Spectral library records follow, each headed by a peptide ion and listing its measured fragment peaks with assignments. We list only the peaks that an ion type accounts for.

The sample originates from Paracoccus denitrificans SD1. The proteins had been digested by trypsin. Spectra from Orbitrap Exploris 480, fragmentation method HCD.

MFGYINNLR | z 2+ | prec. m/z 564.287
86.0970 38 imm(L/I)
104.0532 46 imm(M)
112.0873 2 imm(R-17)
120.0810 35 imm(F)
136.0756 17 imm(Y)
158.0928 1 y1-17
175.1190 13 y1
177.1008 3 FG-28 internal
193.0967 4 GY-28 internal
205.0975 3 FG internal
221.0917 2 GY internal
228.1344 3 IN internal
251.1214 88 a2
279.1162 15 b2
288.2026 3 y2
336.1373 17 b3
368.1605 3 FGY internal
402.2469 3 y3
499.2640 2 y4-17
516.2889 17 y4
629.3723 29 y5
792.4366 13 y6
832.4313 2 y7-17
849.4568 100 y7
996.5266 25 y8
Match probability: 0.99

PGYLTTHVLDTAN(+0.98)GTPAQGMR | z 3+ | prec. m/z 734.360
155.0815 20 b2
169.0965 6 PA internal
173.0918 4 TA internal
175.1189 19 y1
318.1443 19 b3
330.1681 35 y6(2+)
363.1806 8 y3
385.6955 18 b7(2+)
403.2322 6 a4
431.2292 4 b4
435.2293 15 b8(2+)
491.2411 8 y4
562.2759 10 y5
590.8028 14 b11-18(2+)
599.8085 9 b11(2+)
642.3001 5 y6-17
659.3288 100 y6
692.8376 8 b13(2+)
760.3760 7 y7
770.3804 14 b7
817.3966 30 y8
869.4525 12 b8
914.4102 5 y9-18
932.4259 33 y9
982.5373 7 b9
1003.4631 12 y10
1052.5001 5 y20(2+)
1097.5613 9 b10
1104.5055 11 y11
1219.5363 14 y12
1269.6395 4 b12
Match probability: 0.99